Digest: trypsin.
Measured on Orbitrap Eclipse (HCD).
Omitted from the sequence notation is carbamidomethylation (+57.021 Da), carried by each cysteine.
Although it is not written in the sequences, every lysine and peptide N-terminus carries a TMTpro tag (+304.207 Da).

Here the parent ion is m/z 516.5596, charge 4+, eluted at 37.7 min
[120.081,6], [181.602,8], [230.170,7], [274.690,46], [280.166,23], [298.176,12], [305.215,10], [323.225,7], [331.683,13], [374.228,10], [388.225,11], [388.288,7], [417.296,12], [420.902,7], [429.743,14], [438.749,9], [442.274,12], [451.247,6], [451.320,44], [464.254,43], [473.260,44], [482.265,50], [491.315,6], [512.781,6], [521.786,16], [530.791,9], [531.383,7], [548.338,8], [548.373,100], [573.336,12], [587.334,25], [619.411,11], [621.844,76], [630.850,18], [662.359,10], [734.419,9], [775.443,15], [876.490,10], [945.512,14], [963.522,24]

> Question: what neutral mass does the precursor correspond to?
With 1.00728 as the proton mass, (m/z − 1.00728) × 4 = 2062.209 Da.

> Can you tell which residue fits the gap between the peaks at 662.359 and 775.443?
Between the peaks lies a gap of 113.084, matching leucine or isoleucine (L/I), for which the residue mass is 113.084.

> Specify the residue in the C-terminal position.
Lysine, i.e. K.

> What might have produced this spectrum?
HYGITSPISLAAPK
Estimated probability: 99%

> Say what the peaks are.
548.373 is y2, 621.844 is b9-H2O(2+), 482.265 is b6(2+), 274.690 is y2(2+), 451.320 is y1, 473.260 is b6-H2O(2+), 587.334 is b8(2+), 963.522 is b6, 280.166 is int(SPI-H2O), 630.850 is b9(2+), 521.786 is b7-H2O(2+), 775.443 is b4, 945.512 is b6-H2O, 429.743 is b5-H2O(2+), 331.683 is b3(2+), 298.176 is int(SPI), 442.274 is b1, 619.411 is y3, 388.225 is b4(2+), 305.215 is cleaved tag, 876.490 is b5, 662.359 is b3, 530.791 is b7(2+), 438.749 is b5(2+)

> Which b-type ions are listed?
b1, b3, b4, b5, b6, b7, b8 and b9.

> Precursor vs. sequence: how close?
Theoretical m/z = 516.5591, thus error = +1.0 ppm.